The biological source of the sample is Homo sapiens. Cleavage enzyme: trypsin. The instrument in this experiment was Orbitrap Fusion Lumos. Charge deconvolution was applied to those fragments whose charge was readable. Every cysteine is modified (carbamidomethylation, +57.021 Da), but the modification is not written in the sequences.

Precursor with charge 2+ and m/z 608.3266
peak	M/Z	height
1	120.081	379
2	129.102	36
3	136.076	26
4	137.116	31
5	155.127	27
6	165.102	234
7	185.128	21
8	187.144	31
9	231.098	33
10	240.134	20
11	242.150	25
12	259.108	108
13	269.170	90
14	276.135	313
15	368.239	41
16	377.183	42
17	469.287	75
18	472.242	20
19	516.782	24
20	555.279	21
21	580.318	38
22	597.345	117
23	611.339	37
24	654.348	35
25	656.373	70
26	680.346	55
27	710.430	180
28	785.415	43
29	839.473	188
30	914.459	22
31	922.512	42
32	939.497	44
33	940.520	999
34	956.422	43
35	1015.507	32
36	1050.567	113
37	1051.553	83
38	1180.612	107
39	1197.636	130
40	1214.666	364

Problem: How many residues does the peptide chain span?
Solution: Its length is 10 residues.

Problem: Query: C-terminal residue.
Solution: Lysine, K.

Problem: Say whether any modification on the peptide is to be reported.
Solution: Yes, it bears a heavy SILAC label on K10.

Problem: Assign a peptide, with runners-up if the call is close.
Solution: FQTEIQTVNK[Label:13C(6)15N(2)], confident, 99%

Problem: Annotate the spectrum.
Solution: 120.08 is immonium F, 137.12 is y1-H2O, 155.13 is y1, 231.10 is int(TE), 242.15 is int(IQ), 259.11 is b2-NH3, 269.17 is y2, 276.14 is b2, 368.24 is y3, 377.18 is b3, 469.29 is y4, 472.24 is int(QTEI), 580.32 is y5-NH3, 597.35 is y5, 710.43 is y6, 839.47 is y7, 922.51 is y8-H2O, 940.52 is y8, 1050.57 is y9-H2O, 1051.55 is y9-NH3

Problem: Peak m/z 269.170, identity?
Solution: For m/z 269.170, the assignment is y2: the last 2 residues (NK), charge 1+.

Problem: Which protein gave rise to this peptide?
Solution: Aspartate--tRNA ligase, cytoplasmic (DARS1, P14868), residues 321 to 330.

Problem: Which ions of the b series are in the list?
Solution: b2 and b3.

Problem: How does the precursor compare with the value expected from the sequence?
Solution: Error in ppm: 0.0 (calculated m/z 608.3266).